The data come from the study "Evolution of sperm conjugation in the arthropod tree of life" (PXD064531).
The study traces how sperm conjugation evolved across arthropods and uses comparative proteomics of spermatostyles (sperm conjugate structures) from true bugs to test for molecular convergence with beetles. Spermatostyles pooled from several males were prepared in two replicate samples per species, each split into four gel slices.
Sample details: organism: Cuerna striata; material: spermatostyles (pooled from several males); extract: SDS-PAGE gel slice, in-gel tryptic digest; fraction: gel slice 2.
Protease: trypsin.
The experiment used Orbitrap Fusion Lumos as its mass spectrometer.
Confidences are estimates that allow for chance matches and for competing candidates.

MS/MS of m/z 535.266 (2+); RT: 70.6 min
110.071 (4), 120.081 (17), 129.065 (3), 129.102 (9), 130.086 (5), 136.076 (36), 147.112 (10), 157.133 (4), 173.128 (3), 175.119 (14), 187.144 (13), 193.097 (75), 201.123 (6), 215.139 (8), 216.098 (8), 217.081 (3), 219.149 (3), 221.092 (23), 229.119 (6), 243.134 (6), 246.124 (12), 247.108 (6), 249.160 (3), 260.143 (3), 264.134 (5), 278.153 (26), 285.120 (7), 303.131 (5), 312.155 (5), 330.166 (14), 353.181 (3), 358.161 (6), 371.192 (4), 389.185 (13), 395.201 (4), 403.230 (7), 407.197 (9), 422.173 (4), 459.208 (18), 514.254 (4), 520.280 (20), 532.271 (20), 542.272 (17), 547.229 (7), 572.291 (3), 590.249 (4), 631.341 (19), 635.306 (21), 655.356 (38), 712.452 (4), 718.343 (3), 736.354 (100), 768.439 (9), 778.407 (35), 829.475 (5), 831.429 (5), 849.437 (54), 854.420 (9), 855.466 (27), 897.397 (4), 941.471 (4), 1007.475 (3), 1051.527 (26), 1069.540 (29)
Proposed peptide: GYITDLEMK [high, 99%]
Matched intensity: 56%
Bonds covered: 7 of 8
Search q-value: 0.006
Observed mass: 1068.517 Da
Peak identities: 129.102: y1-H2O | 130.086: y1-NH3 | 136.076: immonium Y | 147.112: y1 | 187.144: IT-CO internal | 193.097: a2 | 201.123: DL-CO internal | 215.139: IT internal | 217.081: TD internal | 221.092: b2 | 229.119: DL internal | 243.134: LE internal | 260.143: y2-H2O | 278.153: y2 | 312.155: ITD-H2O internal | 330.166: ITD internal | 358.161: DLE internal | 389.185: y3-H2O | 407.197: y3 | 459.208: TDLE internal | 520.280: y4 | 635.306: y5 | 718.343: y6-H2O | 736.354: y6 | 831.429: y7-H2O | 849.437: y7